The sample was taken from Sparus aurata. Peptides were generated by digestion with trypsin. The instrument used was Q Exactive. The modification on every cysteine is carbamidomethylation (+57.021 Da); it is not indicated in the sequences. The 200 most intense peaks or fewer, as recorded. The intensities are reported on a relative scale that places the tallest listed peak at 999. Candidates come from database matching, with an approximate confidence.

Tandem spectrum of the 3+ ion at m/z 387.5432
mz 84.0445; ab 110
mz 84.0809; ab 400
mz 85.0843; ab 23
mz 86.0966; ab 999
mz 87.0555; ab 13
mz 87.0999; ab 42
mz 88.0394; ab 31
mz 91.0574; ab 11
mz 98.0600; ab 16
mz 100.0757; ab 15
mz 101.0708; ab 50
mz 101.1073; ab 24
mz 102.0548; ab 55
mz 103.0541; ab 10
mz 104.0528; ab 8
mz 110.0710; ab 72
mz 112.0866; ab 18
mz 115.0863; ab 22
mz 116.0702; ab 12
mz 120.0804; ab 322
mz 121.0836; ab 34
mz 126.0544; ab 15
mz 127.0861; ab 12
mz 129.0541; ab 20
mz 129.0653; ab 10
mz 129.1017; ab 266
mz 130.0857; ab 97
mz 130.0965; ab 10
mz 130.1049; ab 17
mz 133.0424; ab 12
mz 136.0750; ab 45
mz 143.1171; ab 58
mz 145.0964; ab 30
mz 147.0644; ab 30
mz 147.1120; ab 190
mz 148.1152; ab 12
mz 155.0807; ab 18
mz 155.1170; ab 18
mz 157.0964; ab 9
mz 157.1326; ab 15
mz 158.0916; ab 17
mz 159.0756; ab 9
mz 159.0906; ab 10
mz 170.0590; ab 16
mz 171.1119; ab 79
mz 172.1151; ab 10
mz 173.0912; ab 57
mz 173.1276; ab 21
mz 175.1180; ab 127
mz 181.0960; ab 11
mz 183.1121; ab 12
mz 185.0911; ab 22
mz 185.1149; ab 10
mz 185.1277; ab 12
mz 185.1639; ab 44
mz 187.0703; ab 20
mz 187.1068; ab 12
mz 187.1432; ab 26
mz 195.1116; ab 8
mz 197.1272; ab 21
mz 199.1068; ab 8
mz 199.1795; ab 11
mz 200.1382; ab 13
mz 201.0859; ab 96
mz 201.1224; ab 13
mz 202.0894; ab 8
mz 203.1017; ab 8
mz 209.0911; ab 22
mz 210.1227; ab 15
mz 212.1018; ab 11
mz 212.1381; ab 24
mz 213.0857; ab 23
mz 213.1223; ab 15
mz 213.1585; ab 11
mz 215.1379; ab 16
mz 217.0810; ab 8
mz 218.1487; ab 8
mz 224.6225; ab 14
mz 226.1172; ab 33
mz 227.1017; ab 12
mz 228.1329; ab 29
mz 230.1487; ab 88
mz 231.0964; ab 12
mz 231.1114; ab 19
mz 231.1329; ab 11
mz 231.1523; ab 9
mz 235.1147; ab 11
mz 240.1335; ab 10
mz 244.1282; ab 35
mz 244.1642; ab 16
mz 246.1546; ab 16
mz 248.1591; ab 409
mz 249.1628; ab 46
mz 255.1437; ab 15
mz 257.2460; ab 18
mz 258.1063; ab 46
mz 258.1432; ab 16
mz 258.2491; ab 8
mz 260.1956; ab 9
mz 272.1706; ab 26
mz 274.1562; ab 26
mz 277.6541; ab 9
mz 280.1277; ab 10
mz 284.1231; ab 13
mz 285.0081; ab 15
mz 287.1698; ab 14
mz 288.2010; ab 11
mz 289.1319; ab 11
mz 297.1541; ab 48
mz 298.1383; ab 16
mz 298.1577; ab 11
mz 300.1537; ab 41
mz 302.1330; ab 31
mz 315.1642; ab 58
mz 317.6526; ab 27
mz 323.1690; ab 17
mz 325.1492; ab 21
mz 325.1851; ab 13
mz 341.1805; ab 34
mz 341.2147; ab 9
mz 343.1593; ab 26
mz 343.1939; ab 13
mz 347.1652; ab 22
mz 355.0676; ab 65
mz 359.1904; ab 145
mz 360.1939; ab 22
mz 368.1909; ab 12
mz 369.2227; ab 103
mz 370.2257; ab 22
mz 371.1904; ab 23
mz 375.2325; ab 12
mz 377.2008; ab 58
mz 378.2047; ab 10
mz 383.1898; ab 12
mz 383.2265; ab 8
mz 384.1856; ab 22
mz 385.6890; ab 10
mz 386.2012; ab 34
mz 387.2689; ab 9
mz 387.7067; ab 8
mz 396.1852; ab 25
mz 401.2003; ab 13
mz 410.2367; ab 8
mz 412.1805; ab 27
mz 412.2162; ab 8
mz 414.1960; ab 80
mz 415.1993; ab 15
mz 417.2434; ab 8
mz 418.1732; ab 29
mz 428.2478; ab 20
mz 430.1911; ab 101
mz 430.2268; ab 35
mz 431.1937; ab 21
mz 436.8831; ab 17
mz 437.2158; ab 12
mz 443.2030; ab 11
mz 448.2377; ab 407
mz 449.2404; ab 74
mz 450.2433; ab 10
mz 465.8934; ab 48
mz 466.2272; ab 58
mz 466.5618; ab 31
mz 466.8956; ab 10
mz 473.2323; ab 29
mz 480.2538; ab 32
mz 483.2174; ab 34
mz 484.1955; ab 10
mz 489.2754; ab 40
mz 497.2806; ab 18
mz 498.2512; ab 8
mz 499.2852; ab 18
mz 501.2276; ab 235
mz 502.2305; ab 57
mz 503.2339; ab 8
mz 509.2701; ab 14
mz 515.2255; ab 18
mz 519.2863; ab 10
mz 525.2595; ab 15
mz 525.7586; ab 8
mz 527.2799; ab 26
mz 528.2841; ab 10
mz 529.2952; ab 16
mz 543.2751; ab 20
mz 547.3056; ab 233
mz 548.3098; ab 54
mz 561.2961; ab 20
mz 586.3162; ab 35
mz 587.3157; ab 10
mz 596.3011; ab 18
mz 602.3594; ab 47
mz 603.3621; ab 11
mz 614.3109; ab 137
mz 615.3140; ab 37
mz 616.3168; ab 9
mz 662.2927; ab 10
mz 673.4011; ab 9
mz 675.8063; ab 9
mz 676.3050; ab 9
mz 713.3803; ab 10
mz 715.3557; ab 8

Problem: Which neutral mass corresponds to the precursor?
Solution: Using (m/z − 1.00728) × 3, the mass is 1159.608 Da.

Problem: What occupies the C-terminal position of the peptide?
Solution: Lysine, symbol K.

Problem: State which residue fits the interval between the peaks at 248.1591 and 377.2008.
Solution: It works out to 129.0417, which fits glutamate (E) (residue mass 129.0426).

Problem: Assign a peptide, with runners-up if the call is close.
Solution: DKADALVAETK (99%)

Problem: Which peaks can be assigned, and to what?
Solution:
* 84.0445 = E-H2O immonium
* 84.0809 = K-NH3 immonium
* 85.0843 = K-NH3 immonium 13C
* 86.0966 = L/I immonium
* 87.0999 = L/I immonium 13C
* 88.0394 = a1
* 101.1073 = K immonium
* 102.0548 = E immonium
* 116.0702 = y2-NH3^2+
* 129.1017 = y1-H2O
* 130.0857 = y1-NH3
* 130.1049 = y1-H2O 13C
* 143.1171 = int VA-CO
* 147.1120 = y1
* 148.1152 = y1 13C
* 157.1326 = int AL-CO
* 159.0756 = int AD-CO
* 171.1119 = int VA
* 172.1151 = int VA 13C
* 173.0912 = int AE-CO
* 185.1277 = int AL
* 185.1639 = int LV-CO
* 187.0703 = int AD
* 200.1382 = int KA
* 201.0859 = int AE
* 202.0894 = int AE 13C
* 203.1017 = int ET-CO
* 213.0857 = int ET-H2O
* 213.1585 = int LV
* 224.6225 = y4^2+
* 226.1172 = b2-H2O
* 227.1017 = b2-NH3
* 230.1487 = y2-H2O
* 231.0964 = int ET
* 231.1329 = y2-NH3
* 244.1282 = b2
* 248.1591 = y2
* 249.1628 = y2 13C
* 258.1063 = int ADA
* 274.1562 = y5^2+
* 284.1231 = int AET-H2O
* 287.1698 = a3
* 297.1541 = b3-H2O
* 298.1383 = b3-NH3
* 298.1577 = b3-H2O 13C
* 300.1537 = int DAL
* 302.1330 = int AET
* 315.1642 = b3
* 359.1904 = y3-H2O
* 360.1939 = y3-H2O 13C
* 371.1904 = int ADAL
* 377.2008 = y3
* 378.2047 = y3 13C
* 386.2012 = int KADA
* 401.2003 = int VAET
* 412.1805 = b4-H2O
* 430.1911 = b4
* 430.2268 = y4-H2O
* 431.1937 = b4 13C
* 448.2377 = y4
* 449.2404 = y4 13C
* 450.2433 = y4 13C2
* 473.2323 = a5
* 483.2174 = b5-H2O
* 501.2276 = b5
* 502.2305 = b5 13C
* 503.2339 = b5 13C2
* 529.2952 = y5-H2O
* 547.3056 = y5
* 548.3098 = y5 13C
* 586.3162 = a6
* 587.3157 = a6 13C
* 596.3011 = b6-H2O
* 614.3109 = b6
* 615.3140 = b6 13C
* 616.3168 = b6 13C2
* 713.3803 = b7
Probably co-isolated: CKEPFQPPR [z=3] - y1 175.1180, y2 272.1706, b2 289.1319, y3 369.2227, b3 418.1732, y4 497.2806, b4 515.2255, b5 662.2927